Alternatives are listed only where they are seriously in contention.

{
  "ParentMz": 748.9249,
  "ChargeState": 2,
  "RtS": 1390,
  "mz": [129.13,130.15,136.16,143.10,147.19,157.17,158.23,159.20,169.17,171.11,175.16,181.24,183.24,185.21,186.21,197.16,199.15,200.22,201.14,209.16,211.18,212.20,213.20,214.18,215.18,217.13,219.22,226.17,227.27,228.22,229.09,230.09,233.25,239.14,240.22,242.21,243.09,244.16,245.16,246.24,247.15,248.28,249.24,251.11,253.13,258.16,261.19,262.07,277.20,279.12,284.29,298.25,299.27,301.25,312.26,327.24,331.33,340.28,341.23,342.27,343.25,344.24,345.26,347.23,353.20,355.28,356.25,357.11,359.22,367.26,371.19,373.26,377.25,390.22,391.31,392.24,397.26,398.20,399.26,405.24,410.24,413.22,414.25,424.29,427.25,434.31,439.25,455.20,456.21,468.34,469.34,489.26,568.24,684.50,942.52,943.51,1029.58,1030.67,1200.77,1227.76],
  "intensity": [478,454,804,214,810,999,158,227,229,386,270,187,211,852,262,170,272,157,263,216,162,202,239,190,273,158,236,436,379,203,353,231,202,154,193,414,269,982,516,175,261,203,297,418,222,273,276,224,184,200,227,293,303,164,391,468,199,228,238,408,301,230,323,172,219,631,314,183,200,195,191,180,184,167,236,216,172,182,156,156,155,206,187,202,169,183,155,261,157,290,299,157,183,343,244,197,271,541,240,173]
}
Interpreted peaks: 147.19: y1 +K, 331.33: y3 +AI, 942.52: y9, 185.21: b2 +AI, 298.25: b3 +L, 355.28: b4 +G, 129.13: y1-H2O, 242.21: y2-H2O, 157.17: a2, 468.34: y4 or b5, 1029.58: y10 or b11
Possible identities:
1) AILGISSTASQHAIK 0.75
2) something unlisted 0.25

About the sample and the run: Sampled organism(s): Apis mellifera. Conditions of this sample: material: hemocytes; extract: cell-surface tryptic shaving peptides. Proteolytic enzyme: trypsin. Acquired on Orbitrap Exploris 240 with HCD. Fragment tolerance: 0.5 m/z.